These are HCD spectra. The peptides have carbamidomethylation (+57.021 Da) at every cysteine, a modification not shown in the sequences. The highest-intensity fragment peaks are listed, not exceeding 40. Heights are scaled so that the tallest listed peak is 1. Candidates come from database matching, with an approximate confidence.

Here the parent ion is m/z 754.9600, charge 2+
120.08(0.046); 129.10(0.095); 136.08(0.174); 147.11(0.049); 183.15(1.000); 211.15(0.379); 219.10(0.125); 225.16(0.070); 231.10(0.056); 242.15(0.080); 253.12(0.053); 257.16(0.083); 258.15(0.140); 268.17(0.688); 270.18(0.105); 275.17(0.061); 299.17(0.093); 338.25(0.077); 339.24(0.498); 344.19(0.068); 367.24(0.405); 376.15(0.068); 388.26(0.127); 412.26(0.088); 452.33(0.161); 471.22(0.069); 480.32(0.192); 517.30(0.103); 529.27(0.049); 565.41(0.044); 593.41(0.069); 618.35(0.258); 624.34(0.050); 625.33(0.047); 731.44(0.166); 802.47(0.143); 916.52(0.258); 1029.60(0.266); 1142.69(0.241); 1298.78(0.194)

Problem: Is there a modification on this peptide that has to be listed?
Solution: No, nothing to report.

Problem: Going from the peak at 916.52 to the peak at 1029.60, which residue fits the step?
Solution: For a gap of 113.08, the match is leucine or isoleucine (L/I), with residue mass 113.08.

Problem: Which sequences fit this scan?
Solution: PIGVLLNAITELQK, 99%

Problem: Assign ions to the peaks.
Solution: 129.10 y1-H2O; 147.11 y1; 183.15 a2; 211.15 b2; 231.10 TE internal; 242.15 LQ internal; 257.16 y2-H2O; 258.15 y2-NH3; 268.17 b3; 270.18 IGV internal; 275.17 y2; 299.17 LNA internal; 339.24 a4; 344.19 ITE internal; 367.24 b4; 388.26 y3; 412.26 LLNA internal; 452.33 a5; 480.32 b5; 517.30 y4; 565.41 a6; 593.41 b6; 618.35 y5; 731.44 y6; 802.47 y7; 916.52 y8; 1029.60 y9; 1142.69 y10; 1298.78 y12

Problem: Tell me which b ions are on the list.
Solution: b2, b3, b4, b5 and b6.

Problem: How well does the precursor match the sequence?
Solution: The deviation from the calculated m/z of 754.9560 is +5.3 ppm.

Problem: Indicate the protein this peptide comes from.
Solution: Protein MEMO1 (MEMO1, Q9Y316), residues 248 to 261.